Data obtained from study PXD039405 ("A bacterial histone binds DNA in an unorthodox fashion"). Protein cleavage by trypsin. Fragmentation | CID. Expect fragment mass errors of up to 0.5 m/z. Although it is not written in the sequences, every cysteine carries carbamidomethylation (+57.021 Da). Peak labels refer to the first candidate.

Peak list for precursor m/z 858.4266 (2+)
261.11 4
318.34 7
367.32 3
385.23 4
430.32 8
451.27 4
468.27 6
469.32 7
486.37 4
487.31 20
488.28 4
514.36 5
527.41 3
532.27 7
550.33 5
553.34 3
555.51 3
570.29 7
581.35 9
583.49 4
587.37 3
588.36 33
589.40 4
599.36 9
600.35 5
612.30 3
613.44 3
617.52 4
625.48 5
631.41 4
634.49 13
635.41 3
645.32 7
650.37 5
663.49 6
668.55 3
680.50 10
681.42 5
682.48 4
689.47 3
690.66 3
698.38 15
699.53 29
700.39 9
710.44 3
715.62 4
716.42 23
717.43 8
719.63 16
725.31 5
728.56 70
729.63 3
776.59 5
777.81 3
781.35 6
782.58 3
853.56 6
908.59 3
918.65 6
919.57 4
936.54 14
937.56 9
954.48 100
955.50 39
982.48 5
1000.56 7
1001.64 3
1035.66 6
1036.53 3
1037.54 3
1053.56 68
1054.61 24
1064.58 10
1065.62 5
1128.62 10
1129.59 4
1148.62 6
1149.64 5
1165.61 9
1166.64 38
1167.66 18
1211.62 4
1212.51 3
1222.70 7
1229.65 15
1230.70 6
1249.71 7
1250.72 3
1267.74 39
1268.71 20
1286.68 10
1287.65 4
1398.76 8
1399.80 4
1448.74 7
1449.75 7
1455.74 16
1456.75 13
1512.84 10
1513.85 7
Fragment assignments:
- y4, 430.32
- y5, 487.31
- y6, 588.36
- y7, 716.42
- y8, 853.56
- y9, 954.48
- y10, 1053.56
- y10^2, 527.41
- y11, 1166.64
- y12, 1267.74
- y12^2, 634.49
- y13, 1398.76
- y14, 1455.74
- y14^2, 728.56
- b2, 261.11
- b3, 318.34
- b5, 550.33
- b6, 663.49
- b9, 1000.56
- b10, 1128.62
- b11, 1229.65
- b12, 1286.68
- b14, 1512.84
- y6-18, 570.29
- y7-18, 698.38
- y9-18, 936.54
- y10-18, 1035.66
- y11-18, 1148.62
- y12-18, 1249.71
- y14-18^2, 719.63
- b5-18, 532.27
- b6-18, 645.32
- b9-18, 982.48
- b11-18, 1211.62
- y5 isotope, 488.28
- y6 isotope, 589.40
- y7 isotope, 717.43
- y9-18 isotope, 937.56
- y9 isotope, 955.50
- b9 isotope, 1001.64
- y10 isotope, 1054.61
- b10 isotope, 1129.59
- y11 isotope, 1167.66
- b11-18 isotope, 1212.51
- b11 isotope, 1230.70
- b12 isotope, 1287.65
- y13 isotope, 1399.80
- y14 isotope, 1456.75
- b14 isotope, 1513.85
Peptide: M(ox)IGMTLVTHQTGPEGK
Assignment confidence: 99%
PTMs: oxidation on M1
Calculated mass: 1714.8382 Da
Precursor mass error: +0.2 ppm
Share of listed intensity explained: 73%
Backbone bonds with an ion: 12 of 15
Protein match: Succinate--CoA ligase [ADP-forming] subunit beta (sucC, Q6MGW1)
Location: 76-91